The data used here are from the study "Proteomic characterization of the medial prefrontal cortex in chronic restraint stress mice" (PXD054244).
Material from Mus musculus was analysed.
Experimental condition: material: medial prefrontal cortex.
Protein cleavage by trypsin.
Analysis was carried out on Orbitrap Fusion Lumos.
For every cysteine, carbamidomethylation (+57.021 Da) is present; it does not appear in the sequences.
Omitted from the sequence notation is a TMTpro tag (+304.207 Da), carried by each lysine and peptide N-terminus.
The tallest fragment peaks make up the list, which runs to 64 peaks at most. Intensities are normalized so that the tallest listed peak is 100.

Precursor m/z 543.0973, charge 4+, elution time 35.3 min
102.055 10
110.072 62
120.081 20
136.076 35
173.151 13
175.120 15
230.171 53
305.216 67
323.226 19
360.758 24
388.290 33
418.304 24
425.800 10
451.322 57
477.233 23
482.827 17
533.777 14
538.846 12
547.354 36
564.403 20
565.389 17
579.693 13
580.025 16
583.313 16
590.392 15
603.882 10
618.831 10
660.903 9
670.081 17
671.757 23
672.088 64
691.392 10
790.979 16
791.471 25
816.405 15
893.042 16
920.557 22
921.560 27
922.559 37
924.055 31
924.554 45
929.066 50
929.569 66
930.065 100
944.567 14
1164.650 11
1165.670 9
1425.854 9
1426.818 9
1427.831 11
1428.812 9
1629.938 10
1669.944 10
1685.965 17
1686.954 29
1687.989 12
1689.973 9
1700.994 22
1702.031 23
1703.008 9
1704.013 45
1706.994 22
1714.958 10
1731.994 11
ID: LKNELNELRK
Confidence: very strong, 99%
Next best: none in contention
Modified residues: only the fixed ones
Precursor error: +6.4 ppm
Bond coverage: 8 of 9
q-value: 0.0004
Source protein: Unconventional myosin-Va (Myo5a, Q99104)
Observed mass: 2168.360 Da
Stretches of unproven order: L8-R9
Fragment ions:
102.055 10 E immonium
110.072 62 unknown
120.081 20 unknown
136.076 35 unknown
173.151 13 unknown
175.120 15 unknown
230.171 53 unknown
305.216 67 cleaved tag
323.226 19 unknown
360.758 24 y3(2+)
388.290 33 unknown
418.304 24 b1
425.800 10 b2(2+)
451.322 57 y1
477.233 23 unknown
482.827 17 b3(2+)
533.777 14 unknown
538.846 12 y6(2+)
547.354 36 b4(2+)
564.403 20 unknown
565.389 17 unknown
579.693 13 unknown
580.025 16 unknown
583.313 16 unknown
590.392 15 y2-NH3
603.882 10 b5(2+)
618.831 10 unknown
660.903 9 b6(2+)
670.081 17 unknown
671.757 23 unknown
672.088 64 unknown
691.392 10 unknown
790.979 16 unknown
791.471 25 unknown
816.405 15 unknown
893.042 16 unknown
920.557 22 unknown
921.560 27 unknown
922.559 37 unknown
924.055 31 unknown
924.554 45 unknown
929.066 50 unknown
929.569 66 unknown
930.065 100 unknown
944.567 14 unknown
1164.650 11 unknown
1165.670 9 unknown
1425.854 9 unknown
1426.818 9 unknown
1427.831 11 unknown
1428.812 9 unknown
1629.938 10 unknown
1669.944 10 unknown
1685.965 17 unknown
1686.954 29 unknown
1687.989 12 unknown
1689.973 9 unknown
1700.994 22 unknown
1702.031 23 b9-NH3
1703.008 9 unknown
1704.013 45 unknown
1706.994 22 unknown
1714.958 10 unknown
1731.994 11 unknown